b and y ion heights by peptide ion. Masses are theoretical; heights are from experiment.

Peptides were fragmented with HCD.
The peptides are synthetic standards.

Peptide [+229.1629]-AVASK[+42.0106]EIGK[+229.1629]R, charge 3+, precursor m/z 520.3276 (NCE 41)
'175.119' '100' (y1)
'301.207' '44' (b1)
'351.745' '67' (y4^2)
'400.276' '52' (b2)
'471.313' '42' (b3)
'544.835' '12' (y7^2)
'558.345' '30' (b4)
'580.353' '35' (y8^2)
'589.398' '12' (y3)
'629.888' '33' (y9^2)
'692.932' '31' (b9^2)
'728.450' '31' (b5)
'831.525' '10' (y5)
'857.493' '37' (b6)
'1088.662' '16' (y7)
'1159.700' '13' (y8)

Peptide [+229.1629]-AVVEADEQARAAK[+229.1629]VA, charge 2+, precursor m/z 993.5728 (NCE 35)
'301.207' '95' (b1)
'400.276' '100' (b2)
'499.344' '52' (b3)
'522.330' '8' (y8^2)
'546.381' '13' (y3)
'586.851' '79' (y9^2)
'628.387' '41' (b4)
'649.849' '10' (b10^2)
'679.883' '31' (y11^2)
'688.456' '23' (y5)
'699.424' '19' (b5)
'814.451' '60' (b6)
'843.473' '12' (y14^2)
'899.515' '94' (b13^2)
'943.493' '16' (b7)
'949.049' '50' (b14^2)
'1043.652' '23' (y8)
'1172.695' '58' (y9)
'1287.722' '15' (y10)
'1358.759' '24' (y11)
'1487.802' '21' (y12)
'1586.870' '34' (y13)
'1685.938' '13' (y14)

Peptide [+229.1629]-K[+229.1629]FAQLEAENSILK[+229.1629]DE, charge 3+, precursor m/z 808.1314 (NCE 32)
'148.060' '2' (y1)
'263.087' '2' (y2)
'294.218' '7' (b1^2)
'367.752' '8' (b2^2)
'403.270' '22' (b3^2)
'423.760' '1' (y5^2)
'467.300' '67' (b4^2)
'523.842' '44' (b5^2)
'587.428' '7' (b1)
'588.363' '100' (b6^2)
'620.345' '45' (y3)
'623.882' '52' (b7^2)
'688.403' '59' (b8^2)
'733.429' '69' (y4)
'745.424' '37' (b9^2)
'788.940' '36' (b10^2)
'805.534' '7' (b3)
'845.482' '8' (b11^2)
'846.513' '25' (y5)
'902.024' '3' (b12^2)
'933.545' '24' (y6)
'1046.676' '4' (b5)
'1047.588' '19' (y7)
'1175.719' '7' (b6)
'1176.631' '12' (y8)
'1246.756' '4' (b7)
'1247.668' '12' (y9)
'1375.799' '3' (b8)
'1376.711' '7' (y10)
'1489.842' '2' (b9)

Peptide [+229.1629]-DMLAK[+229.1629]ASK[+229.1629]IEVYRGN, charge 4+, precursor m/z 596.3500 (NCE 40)
'133.061' '16' (y1)
'190.082' '9' (y2)
'345.197' '100' (b1)
'476.238' '28' (b2)
'509.247' '6' (y4)
'509.312' '22' (b5^2)
'511.653' '38' (b8^3)
'544.831' '9' (b6^2)
'549.347' '38' (b9^3)
'588.347' '19' (b7^2)
'589.322' '31' (b3)
'598.693' '6' (y12^3)
'604.353' '6' (y8^2)
'608.315' '19' (y5)
'625.384' '41' (b11^3)
'636.387' '9' (y13^3)
'647.869' '6' (y9^2)
'660.359' '19' (b4)
'679.739' '25' (b12^3)
'680.068' '34' (y14^3)
'683.388' '9' (y10^2)
'850.442' '12' (y7)

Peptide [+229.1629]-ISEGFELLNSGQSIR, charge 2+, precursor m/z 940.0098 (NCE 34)
'175.119' '48' (y1)
'288.203' '8' (y2)
'343.254' '100' (b1)
'375.235' '9' (y3)
'430.286' '35' (b2)
'559.329' '48' (b3)
'560.315' '19' (y5)
'616.350' '21' (b4)
'647.347' '13' (y6)
'761.390' '21' (y7)
'763.419' '21' (b5)
'874.474' '21' (y8)
'892.461' '51' (b6)
'987.558' '32' (y9)
'1005.545' '37' (b7)
'1116.601' '15' (y10)
'1118.630' '24' (b8)
'1232.672' '11' (b9)
'1263.669' '7' (y11)
'1319.704' '4' (b10)
'1320.691' '37' (y12)
'1376.726' '3' (b11)
'1449.733' '13' (y13)
'1504.785' '3' (b12)
'1536.765' '49' (y14)
'1591.817' '2' (b13)
'1704.901' '6' (b14)

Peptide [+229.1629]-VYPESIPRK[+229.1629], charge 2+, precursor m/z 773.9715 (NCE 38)
'329.239' '100' (b1)
'376.276' '62' (y1)
'415.276' '5' (y5^2)
'492.302' '53' (b2)
'528.324' '10' (y7^2)
'532.377' '3' (y2)
'586.337' '4' (b8^2)
'609.856' '20' (y8^2)
'629.430' '14' (y3)
'718.397' '11' (b4)
'805.429' '10' (b5)
'829.546' '21' (y5)
'918.513' '7' (b6)
'958.588' '4' (y6)
'1055.641' '61' (y7)
'1218.704' '42' (y8)

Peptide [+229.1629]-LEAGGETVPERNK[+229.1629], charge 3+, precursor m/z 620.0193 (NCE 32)
'323.714' '43' (y3^2)
'343.254' '29' (b1)
'376.276' '14' (y1)
'436.761' '26' (y5^2)
'472.297' '31' (b2)
'486.295' '12' (y6^2)
'490.319' '21' (y2)
'536.819' '93' (y7^2)
'543.334' '10' (b3)
'600.355' '12' (b4)
'601.341' '5' (y8^2)
'629.851' '5' (y9^2)
'646.420' '2' (y3)
'657.377' '10' (b5)
'658.362' '21' (y10^2)
'684.870' '21' (b11^2)
'693.881' '57' (y11^2)
'741.891' '12' (b12^2)
'758.402' '100' (y12^2)
'786.419' '55' (b6)
'872.515' '26' (y5)
'887.467' '45' (b7)
'986.536' '36' (b8)
'1212.631' '10' (b10)

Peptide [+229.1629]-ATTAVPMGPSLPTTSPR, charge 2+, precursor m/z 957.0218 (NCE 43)
'175.119' '11' (y1)
'272.172' '20' (y2)
'301.207' '45' (b1)
'359.204' '9' (y3)
'402.255' '36' (b2)
'460.251' '6' (y4)
'503.303' '79' (b3)
'561.299' '2' (y5)
'574.340' '100' (b4)
'658.352' '17' (y6)
'673.408' '41' (b5)
'771.436' '4' (y7)
'858.468' '1' (y8)
'901.501' '3' (b7)
'955.521' '5' (y9)
'958.523' '3' (b8)
'1012.542' '6' (y10)
'1143.583' '3' (y11)
'1240.635' '27' (y12)
'1339.704' '3' (y13)
'1410.741' '2' (y14)
'1612.836' '1' (y16)

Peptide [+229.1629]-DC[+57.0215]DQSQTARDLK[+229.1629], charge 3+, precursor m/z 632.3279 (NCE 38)
'345.197' '27' (b1)
'376.276' '34' (y1)
'416.266' '10' (y5^2)
'466.790' '4' (y6^2)
'489.360' '53' (y2)
'505.228' '11' (b2)
'530.819' '6' (y7^2)
'574.335' '10' (y8^2)
'604.387' '37' (y3)
'620.255' '93' (b3)
'638.365' '100' (y9^2)
'646.299' '13' (b9^2)
'695.878' '7' (y10^2)
'703.812' '40' (b10^2)
'748.313' '23' (b4)
'760.354' '5' (b11^2)
'775.893' '42' (y11^2)
'835.345' '15' (b5)
'963.404' '10' (b6)
'1064.452' '4' (b7)

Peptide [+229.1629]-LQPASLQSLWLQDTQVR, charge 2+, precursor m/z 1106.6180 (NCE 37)
'175.119' '28' (y1)
'274.187' '5' (y2)
'343.254' '100' (b1)
'402.246' '7' (y3)
'471.313' '87' (b2)
'503.294' '90' (y4)
'568.366' '5' (b3)
'618.321' '10' (y5)
'639.403' '15' (b4)
'726.435' '20' (b5)
'746.379' '8' (y6)
'839.519' '13' (b6)
'859.463' '11' (y7)
'871.465' '1' (y15^2)
'967.577' '12' (b7)
'1045.542' '15' (y8)
'1054.609' '14' (b8)
'1158.627' '8' (y9)
'1167.693' '10' (b9)
'1245.659' '14' (y10)
'1353.773' '4' (b10)
'1373.717' '10' (y11)
'1466.857' '2' (b11)
'1486.801' '7' (y12)
'1573.833' '9' (y13)
'1644.870' '6' (y14)
'1741.923' '35' (y15)
'1869.982' '5' (y16)